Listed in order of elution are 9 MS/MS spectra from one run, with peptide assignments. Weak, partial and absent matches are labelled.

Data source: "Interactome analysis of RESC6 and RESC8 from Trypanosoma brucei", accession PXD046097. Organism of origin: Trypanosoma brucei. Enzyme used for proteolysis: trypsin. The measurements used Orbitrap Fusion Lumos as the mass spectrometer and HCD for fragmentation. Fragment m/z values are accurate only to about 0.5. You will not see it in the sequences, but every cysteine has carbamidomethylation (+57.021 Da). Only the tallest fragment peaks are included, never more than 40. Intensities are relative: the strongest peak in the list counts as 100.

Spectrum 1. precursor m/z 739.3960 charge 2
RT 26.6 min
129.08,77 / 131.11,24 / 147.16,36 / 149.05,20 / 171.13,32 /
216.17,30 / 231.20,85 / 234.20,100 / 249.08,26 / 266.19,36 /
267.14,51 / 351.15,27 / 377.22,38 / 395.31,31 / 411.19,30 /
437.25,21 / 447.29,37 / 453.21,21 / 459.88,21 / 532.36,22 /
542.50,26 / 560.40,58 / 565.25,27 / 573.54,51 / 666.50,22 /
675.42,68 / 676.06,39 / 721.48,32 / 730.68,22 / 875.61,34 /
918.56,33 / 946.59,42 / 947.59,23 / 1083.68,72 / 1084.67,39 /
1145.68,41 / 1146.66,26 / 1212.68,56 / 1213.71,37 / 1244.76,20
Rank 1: KHEHASLDLGGVSK (99%)
Ions assigned: 129.08 -> y1-H2O, 147.16 -> y1, 234.20 -> y2, 249.08 -> b2-NH3, 266.19 -> b2, 377.22 -> b3-H2O, 395.31 -> b3, 447.29 -> y5, 459.88 -> b8^2+, 532.36 -> b4, 542.50 -> y11^2+, 560.40 -> y6, 573.54 -> b11^2+, 666.50 -> b13^2+ or y13-H2O^2+, 675.42 -> y7, 730.68 -> prec-H2O^2+, 875.61 -> y9, 918.56 -> b8, 946.59 -> y10, 947.59 -> y10 13C, 1083.68 -> y11, 1084.67 -> y11 13C, 1145.68 -> b11, 1146.66 -> b11 13C, 1212.68 -> y12, 1213.71 -> y12 13C, 1244.76 -> b12

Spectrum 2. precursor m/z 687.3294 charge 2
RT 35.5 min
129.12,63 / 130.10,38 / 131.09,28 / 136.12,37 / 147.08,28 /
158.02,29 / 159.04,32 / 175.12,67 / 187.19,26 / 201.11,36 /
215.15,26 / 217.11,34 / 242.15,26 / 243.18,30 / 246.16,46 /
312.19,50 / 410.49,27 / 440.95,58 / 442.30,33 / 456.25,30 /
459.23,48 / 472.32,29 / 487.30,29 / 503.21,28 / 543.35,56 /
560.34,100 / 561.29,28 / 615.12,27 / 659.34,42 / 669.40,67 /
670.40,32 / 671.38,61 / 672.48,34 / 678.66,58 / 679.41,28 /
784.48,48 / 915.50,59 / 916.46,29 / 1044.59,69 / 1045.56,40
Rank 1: DTIEMLQSGSHR (99%)
Ions assigned: 175.12 -> y1, 217.11 -> b2, 312.19 -> y2, 456.25 -> y4, 459.23 -> b4, 543.35 -> y5, 671.38 -> y6, 672.48 -> y6 13C, 678.66 -> prec-H2O^2+, 784.48 -> y7, 915.50 -> y8, 916.46 -> y8 13C, 1044.59 -> y9, 1045.56 -> y9 13C

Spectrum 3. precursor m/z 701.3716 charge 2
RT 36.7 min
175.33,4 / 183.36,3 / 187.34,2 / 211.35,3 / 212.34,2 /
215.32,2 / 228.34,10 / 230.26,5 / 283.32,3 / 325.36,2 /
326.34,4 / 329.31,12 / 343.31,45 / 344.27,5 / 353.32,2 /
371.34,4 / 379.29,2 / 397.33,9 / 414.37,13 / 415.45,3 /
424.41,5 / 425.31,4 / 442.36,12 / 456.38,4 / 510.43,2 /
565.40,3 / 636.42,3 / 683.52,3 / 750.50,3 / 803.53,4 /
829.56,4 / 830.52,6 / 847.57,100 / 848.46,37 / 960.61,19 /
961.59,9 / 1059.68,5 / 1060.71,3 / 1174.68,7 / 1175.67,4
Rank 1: LNDVIPNATTTSR (99%)
Ions assigned: 175.33 -> y1, 211.35 -> b2-NH3, 228.34 -> b2, 325.36 -> b3-H2O, 326.34 -> b3-NH3, 343.31 -> b3, 414.37 -> a4, 442.36 -> b4, 565.40 -> y5, 636.42 -> y6, 750.50 -> y7, 829.56 -> y8-H2O, 830.52 -> y8-NH3, 847.57 -> y8, 848.46 -> y8 13C, 960.61 -> y9, 961.59 -> y9 13C, 1059.68 -> y10, 1060.71 -> y10 13C, 1174.68 -> y11, 1175.67 -> y11 13C

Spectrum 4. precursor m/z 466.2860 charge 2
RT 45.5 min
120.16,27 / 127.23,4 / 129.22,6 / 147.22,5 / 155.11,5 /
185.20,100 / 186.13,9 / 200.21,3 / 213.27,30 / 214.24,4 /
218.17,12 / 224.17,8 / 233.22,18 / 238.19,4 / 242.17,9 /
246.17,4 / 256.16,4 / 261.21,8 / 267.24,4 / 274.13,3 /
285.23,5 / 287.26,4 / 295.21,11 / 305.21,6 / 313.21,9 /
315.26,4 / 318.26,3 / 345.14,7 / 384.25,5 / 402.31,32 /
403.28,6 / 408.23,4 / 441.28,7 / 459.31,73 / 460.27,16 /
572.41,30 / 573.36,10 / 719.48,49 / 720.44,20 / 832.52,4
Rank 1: VIFLGPSAK (99%)
Ions assigned: 120.16 -> imm F, 129.22 -> y1-H2O, 147.22 -> y1, 185.20 -> a2, 200.21 -> y2-H2O, 213.27 -> b2, 218.17 -> y2, 287.26 -> y3-H2O, 305.21 -> y3, 384.25 -> y4-H2O, 402.31 -> y4, 403.28 -> y4 13C, 441.28 -> y5-H2O, 459.31 -> y5, 460.27 -> y5 13C, 572.41 -> y6, 573.36 -> y6 13C, 719.48 -> y7, 720.44 -> y7 13C, 832.52 -> y8

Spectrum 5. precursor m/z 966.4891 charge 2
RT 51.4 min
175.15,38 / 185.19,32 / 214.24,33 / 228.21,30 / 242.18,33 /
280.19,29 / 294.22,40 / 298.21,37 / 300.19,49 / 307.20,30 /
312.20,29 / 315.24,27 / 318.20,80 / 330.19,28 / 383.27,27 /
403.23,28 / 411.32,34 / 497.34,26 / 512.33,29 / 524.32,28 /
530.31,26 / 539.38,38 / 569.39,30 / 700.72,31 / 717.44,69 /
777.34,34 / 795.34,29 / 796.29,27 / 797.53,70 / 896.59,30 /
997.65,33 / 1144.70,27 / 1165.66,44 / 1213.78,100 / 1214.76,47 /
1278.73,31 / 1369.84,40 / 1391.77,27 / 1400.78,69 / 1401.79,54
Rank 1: TTDITPMTAHQLVNDFK (60%); or other (40%)
Ions assigned: 175.15 -> a2, 185.19 -> b2-H2O, 294.22 -> y2, 300.19 -> b3-H2O, 318.20 -> b3, 403.23 -> a4, 1391.77 -> b13-H2O, 1400.78 -> y12, 1401.79 -> y12 13C

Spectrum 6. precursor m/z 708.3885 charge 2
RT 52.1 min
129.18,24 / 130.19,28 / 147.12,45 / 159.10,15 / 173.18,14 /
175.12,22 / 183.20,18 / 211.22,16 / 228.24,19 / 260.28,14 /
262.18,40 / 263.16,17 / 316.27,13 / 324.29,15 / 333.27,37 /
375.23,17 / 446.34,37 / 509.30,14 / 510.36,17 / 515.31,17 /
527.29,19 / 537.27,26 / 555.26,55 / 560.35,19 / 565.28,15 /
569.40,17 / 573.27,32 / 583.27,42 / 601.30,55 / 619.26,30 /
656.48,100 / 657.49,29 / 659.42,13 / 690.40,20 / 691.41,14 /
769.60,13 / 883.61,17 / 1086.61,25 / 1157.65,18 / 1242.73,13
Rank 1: GGLGTM(+15.99)NIPILADK (99%)
Ions assigned: 129.18 -> y1-H2O, 130.19 -> y1-NH3, 147.12 -> y1, 211.22 -> b3-NH3, 228.24 -> b3, 262.18 -> y2, 316.27 -> y3-NH3, 333.27 -> y3, 446.34 -> y4, 515.31 -> b6-H2O, 656.48 -> y6, 657.49 -> y6 13C, 769.60 -> y7, 883.61 -> y8

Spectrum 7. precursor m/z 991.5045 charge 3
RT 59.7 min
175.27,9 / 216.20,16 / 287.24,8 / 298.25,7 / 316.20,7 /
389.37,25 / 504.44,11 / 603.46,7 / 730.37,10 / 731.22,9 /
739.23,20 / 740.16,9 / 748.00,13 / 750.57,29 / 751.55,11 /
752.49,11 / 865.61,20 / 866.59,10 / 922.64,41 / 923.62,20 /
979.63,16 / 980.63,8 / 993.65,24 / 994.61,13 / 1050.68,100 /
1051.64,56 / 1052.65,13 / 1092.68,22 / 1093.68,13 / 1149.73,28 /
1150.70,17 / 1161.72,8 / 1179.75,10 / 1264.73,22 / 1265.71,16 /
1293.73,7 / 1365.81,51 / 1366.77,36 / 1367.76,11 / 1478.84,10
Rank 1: TNASLQHLNLSNNSITDVGAGDFVDTLR (99%)
Ions assigned: 175.27 -> y1, 216.20 -> b2, 287.24 -> b3, 389.37 -> y3, 504.44 -> y4, 603.46 -> y5, 739.23 -> b14-H2O^2+, 748.00 -> b14^2+, 750.57 -> y6, 751.55 -> y6 13C, 752.49 -> b7, 865.61 -> y7 or b8, 922.64 -> y8, 923.62 -> y8 13C, 979.63 -> b9, 980.63 -> b9 13C, 993.65 -> y9, 994.61 -> y9 13C, 1050.68 -> y10, 1051.64 -> y10 13C, 1092.68 -> b10, 1093.68 -> b10 13C, 1149.73 -> y11, 1150.70 -> y11 13C, 1161.72 -> b11-H2O, 1179.75 -> b11 or y22^2+, 1264.73 -> y12, 1265.71 -> y12 13C, 1293.73 -> b12, 1365.81 -> y13, 1366.77 -> y13 13C, 1478.84 -> y14

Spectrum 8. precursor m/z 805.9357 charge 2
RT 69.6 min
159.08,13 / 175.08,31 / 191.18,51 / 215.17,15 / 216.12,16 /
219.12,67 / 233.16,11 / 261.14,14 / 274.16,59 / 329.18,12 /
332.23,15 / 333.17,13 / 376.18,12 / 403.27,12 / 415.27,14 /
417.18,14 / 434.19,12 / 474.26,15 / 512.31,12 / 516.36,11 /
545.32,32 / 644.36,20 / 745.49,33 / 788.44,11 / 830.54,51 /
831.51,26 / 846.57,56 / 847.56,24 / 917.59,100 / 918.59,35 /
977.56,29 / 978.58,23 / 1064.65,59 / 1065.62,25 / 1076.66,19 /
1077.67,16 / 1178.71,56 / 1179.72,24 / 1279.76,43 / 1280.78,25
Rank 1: AFLTNFATTVAAEVR (99%)
Ions assigned: 175.08 -> y1, 191.18 -> a2, 219.12 -> b2, 274.16 -> y2, 332.23 -> b3, 403.27 -> y3, 415.27 -> b4-H2O, 474.26 -> y4, 545.32 -> y5, 644.36 -> y6, 745.49 -> y7, 846.57 -> y8, 847.56 -> y8 13C, 917.59 -> y9, 918.59 -> y9 13C, 1064.65 -> y10, 1065.62 -> y10 13C, 1178.71 -> y11, 1179.72 -> y11 13C, 1279.76 -> y12, 1280.78 -> y12 13C

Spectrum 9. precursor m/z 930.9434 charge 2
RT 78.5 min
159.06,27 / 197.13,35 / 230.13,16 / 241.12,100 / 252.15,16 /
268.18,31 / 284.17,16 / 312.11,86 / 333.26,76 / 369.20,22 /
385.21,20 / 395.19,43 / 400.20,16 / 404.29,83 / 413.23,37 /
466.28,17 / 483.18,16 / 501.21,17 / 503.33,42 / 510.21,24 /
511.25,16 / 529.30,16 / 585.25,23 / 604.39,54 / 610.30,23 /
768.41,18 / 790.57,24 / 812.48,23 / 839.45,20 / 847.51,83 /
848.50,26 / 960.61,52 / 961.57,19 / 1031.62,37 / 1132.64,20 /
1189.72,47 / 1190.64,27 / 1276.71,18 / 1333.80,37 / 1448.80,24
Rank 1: unassigned